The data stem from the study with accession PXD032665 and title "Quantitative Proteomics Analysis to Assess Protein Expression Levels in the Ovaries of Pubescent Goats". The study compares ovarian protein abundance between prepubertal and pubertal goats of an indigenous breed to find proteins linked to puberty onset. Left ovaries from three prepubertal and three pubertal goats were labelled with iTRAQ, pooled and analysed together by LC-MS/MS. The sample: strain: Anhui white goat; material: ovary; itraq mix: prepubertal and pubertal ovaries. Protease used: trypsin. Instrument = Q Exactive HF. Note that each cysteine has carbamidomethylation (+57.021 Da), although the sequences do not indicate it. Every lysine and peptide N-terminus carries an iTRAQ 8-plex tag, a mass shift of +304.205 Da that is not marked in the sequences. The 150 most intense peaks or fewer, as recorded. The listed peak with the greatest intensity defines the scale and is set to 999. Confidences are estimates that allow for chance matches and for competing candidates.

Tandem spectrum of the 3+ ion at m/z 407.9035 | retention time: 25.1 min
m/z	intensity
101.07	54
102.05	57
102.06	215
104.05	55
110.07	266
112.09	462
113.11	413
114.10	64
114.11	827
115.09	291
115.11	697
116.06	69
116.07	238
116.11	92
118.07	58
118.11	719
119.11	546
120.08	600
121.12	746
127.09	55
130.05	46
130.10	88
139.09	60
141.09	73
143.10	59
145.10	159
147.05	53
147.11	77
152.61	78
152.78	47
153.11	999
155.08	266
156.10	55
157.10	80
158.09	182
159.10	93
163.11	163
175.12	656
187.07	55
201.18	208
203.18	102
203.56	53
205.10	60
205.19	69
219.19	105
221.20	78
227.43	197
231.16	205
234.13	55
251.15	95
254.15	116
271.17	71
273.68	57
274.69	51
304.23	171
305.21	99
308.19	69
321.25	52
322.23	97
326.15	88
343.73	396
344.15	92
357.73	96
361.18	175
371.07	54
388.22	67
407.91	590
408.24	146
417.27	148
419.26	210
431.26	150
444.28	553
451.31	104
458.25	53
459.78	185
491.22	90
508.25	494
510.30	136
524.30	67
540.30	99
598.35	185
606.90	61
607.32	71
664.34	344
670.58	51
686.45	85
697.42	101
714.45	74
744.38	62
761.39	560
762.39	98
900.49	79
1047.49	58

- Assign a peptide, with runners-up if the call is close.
  RPGVFGER (99%)

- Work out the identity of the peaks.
  - 114.11: reporter
- 121.12: reporter
- 118.11: reporter
- 115.11: reporter
- 175.12: y1
- 407.91: precursor³⁺
- 761.39: y7
- 119.11: reporter
- 508.25: y4
- 112.09: immonium R-NH3
- 113.11: reporter
- 664.34: y6
- 102.06: immonium E
- 231.16: b1²⁺
- 598.35: b3-NH3
- 459.78: b6²⁺
- 158.09: y1-NH3
- 361.18: y3
- 431.26: b5²⁺
- 408.24: precursor³⁺ 13C
- 254.15: PGV internal
- 697.42: b4-NH3
- 305.21: intact tag
- 762.39: y7 13C
- 357.73: b4²⁺
- 116.11: reporter
- 344.15: y3-NH3
- 491.22: y4-NH3
- 714.45: b4
- 271.17: b2-NH3²⁺
- 607.32: y5
- 308.19: b3²⁺
- 524.30: b7²⁺
- 114.10: reporter
- 744.38: y7-NH3

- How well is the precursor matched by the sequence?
  The calculated m/z is 407.9050, so the error is -3.7 ppm.

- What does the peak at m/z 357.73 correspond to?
  The m/z 357.73 peak is b4²⁺, meaning the first 4 residues (RPGV), charge 2+.

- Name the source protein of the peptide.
  C2H2-type domain-containing protein (LOC102190581, A0A452ECJ8), residues 156 to 163.